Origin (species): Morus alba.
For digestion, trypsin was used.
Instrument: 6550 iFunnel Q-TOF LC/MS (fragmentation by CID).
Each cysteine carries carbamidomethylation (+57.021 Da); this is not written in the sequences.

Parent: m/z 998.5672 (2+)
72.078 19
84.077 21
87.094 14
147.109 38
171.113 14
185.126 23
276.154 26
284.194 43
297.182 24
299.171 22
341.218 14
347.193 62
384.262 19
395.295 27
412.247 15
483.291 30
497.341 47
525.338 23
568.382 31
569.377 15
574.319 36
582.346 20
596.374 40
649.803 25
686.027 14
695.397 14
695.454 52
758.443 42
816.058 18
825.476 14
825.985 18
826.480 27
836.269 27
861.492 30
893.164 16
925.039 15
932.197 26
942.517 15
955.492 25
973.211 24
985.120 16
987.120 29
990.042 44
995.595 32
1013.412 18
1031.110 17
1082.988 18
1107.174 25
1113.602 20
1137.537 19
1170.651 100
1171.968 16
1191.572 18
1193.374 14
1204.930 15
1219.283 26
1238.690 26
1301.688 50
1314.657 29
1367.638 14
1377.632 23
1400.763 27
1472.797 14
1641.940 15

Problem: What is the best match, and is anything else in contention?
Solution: IGLAGLAVMGQNLALNIAEK
Confidence in the match: 0.99

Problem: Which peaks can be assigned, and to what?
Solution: 1170.651 = y(11)+, 347.193 = y(3)+, 695.454 = b(8)+, 1301.688 = y(12)+, 497.341 = a(6)+, 990.042 = prec-NH3++, 284.194 = b(3)+, 758.443 = y(7)+, 596.374 = b(7)+, 574.319 = y(5)+, 568.382 = a(7)+, 1400.763 = y(13)+, 826.480 = b(9)+, 276.154 = y(2)+, 1238.690 = b(13)+, 525.338 = b(6)+, 299.171 = internal-NLA, 384.262 = a(5)+, 412.247 = b(5)+, 171.113 = b(2)+, 341.218 = internal-LNI

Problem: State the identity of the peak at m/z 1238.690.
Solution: Ion: b(13)+. m/z: 1238.690. Corresponds to the first 13 residues (IGLAGLAVMGQNL), charge 1+.

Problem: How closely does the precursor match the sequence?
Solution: Referenced to the computed m/z of 998.5666, the error is +0.6 ppm.

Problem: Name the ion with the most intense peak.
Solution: For m/z 1170.651, the assignment is y(11)+: the last 11 residues (GQNLALNIAEK), charge 1+.